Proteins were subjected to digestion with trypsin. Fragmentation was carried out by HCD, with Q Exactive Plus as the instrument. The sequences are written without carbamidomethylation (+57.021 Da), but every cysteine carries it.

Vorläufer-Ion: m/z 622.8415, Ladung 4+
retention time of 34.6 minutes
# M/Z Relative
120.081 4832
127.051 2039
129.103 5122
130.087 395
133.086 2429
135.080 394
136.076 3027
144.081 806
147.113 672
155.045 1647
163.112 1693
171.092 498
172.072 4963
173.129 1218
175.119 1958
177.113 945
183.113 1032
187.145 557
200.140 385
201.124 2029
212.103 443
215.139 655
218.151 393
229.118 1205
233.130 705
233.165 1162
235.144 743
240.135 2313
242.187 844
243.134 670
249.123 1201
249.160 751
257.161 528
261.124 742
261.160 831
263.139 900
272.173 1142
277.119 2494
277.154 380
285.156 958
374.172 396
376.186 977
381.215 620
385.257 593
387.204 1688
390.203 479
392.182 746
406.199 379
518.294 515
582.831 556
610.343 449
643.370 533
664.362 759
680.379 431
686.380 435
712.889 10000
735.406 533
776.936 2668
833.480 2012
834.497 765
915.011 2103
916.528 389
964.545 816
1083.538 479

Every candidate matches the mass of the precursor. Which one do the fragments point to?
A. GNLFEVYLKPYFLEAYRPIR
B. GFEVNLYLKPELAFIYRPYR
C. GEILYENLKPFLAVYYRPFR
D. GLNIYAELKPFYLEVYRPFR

GNLFEVYLKPYFLEAYRPIR, listed as A. b and y ion matches: 16 for A, 8 for B, 1 for C and 3 for D.

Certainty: high, 99%
Peak labels:
| m/z | ion |
|---|---|
| 120.081 | immonium F |
| 136.076 | immonium Y |
| 155.045 | b2-NH3 |
| 172.072 | b2 |
| 175.119 | y1 |
| 201.124 | int(EV-CO) |
| 215.139 | int(LE-CO) |
| 229.118 | int(EV) |
| 233.130 | int(PY-CO) |
| 233.165 | int(LF-CO) |
| 235.144 | int(VY-CO) |
| 242.187 | int(LK) |
| 243.134 | int(LE) |
| 249.123 | int(FE-CO) |
| 249.160 | int(YL-CO) |
| 257.161 | a3 |
| 261.124 | int(PY) |
| 261.160 | int(LF) |
| 263.139 | int(VY) |
| 277.119 | int(FE) |
| 277.154 | int(YL) |
| 285.156 | b3 |
| 374.172 | int(EVY-H2O) |
| 376.186 | int(FEV) |
| 385.257 | y3 |
| 390.203 | int(LFE) |
| 392.182 | int(EVY) |
| 518.294 | y12^3+ |
| 582.831 | y9^2+ |
| 610.343 | y14^3+ |
| 643.370 | y15^3+ |
| 664.362 | y10^2+ |
| 686.380 | y16^3+ |
| 712.889 | y11^2+ |
| 735.406 | y17^3+ |
| 776.936 | y12^2+ |
| 833.480 | y13^2+ |
| 915.011 | y14^2+ |
| 964.545 | y15^2+ |